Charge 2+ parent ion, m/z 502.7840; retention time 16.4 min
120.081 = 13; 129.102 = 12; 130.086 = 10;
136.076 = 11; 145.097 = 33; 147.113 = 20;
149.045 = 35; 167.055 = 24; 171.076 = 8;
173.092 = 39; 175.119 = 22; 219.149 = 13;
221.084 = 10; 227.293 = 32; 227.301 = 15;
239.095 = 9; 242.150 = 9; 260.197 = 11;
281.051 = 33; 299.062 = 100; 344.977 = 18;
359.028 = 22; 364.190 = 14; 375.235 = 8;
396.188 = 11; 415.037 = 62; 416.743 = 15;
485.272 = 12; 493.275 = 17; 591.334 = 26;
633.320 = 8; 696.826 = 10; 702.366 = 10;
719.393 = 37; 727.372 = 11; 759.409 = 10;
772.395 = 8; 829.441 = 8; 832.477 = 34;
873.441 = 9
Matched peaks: 129.102 is y1-18; 130.086 is y1-17; 145.097 is a2; 147.113 is y1; 173.092 is b2; 260.197 is y2; 416.743 is y7^2+; 591.334 is y5; 702.366 is y6-17; 719.393 is y6; 832.477 is y7
Top hit: TAIQTTEIK (prob. 99%)
Molecular formula: C43H77N11O16; Error: -1.5 ppm; Explained intensity: 30%; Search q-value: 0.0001; Neutral mass: 1003.553 Da; Stretches of unproven order: T1-A2, T5-E7

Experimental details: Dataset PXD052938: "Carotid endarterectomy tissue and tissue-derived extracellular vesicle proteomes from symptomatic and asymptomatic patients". The specimen is from Homo sapiens. Proteins were cut into peptides with trypsin. Measured on Orbitrap Exploris 480 (HCD).